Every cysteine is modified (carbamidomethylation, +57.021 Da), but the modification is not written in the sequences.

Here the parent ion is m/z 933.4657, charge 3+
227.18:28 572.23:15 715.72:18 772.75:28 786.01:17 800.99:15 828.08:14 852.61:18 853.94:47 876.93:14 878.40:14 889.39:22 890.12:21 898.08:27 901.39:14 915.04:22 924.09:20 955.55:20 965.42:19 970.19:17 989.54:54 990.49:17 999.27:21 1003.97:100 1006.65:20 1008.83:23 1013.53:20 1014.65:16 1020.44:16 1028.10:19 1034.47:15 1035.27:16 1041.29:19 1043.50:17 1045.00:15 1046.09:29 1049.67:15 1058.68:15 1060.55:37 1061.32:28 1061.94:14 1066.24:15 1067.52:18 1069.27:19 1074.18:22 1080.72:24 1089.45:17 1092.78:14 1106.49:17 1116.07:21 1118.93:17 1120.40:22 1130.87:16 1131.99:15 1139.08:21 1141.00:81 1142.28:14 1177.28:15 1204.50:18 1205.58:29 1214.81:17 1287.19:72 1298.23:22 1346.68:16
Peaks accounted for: 1003.97: y19++, 1141.00: y21++, 989.54: y10, 853.94: y16++, 1060.55: y11, 1205.58: y22++, 772.75: y15++, 227.18: b2, 889.39: y17++, 1043.50: y11-NH3, 990.49: y10 13C, 572.23: y5-H2O
Plausible peptides:
1. LLYECNPMAYIIEQAGGLATTGKER [0.90]
Modified residues: only the fixed ones
Chemical formula: C122H196N32O39S2
Calculated mass: 2797.3779 Da
Intensity explained: 32%
Bonds covered: 9 of 24
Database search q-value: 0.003
Protein match: Fructose-1,6-bisphosphatase isozyme 2 (fbp-1, G5EBJ7)
Location: 282-306
Taxon: Caenorhabditis elegans
Observed mass: 2797.375 Da
Order taken from the database: C5-N6, P7-M8, I11-Q14, G16-R25

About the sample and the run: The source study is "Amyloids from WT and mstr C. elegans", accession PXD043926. Origin (species): Caenorhabditis elegans. Recorded for this sample: strain: N2; genotype: wild type; material: whole worms; time: young adult; extract: amyloid enrichment (water-recovered, NaCl-precipitated insoluble fraction). Digestion was done with trypsin. Mass spectrometer: Orbitrap Fusion Lumos. Fragmentation method: HCD. Low-resolution MS/MS; allow 0.5 m/z on fragment masses.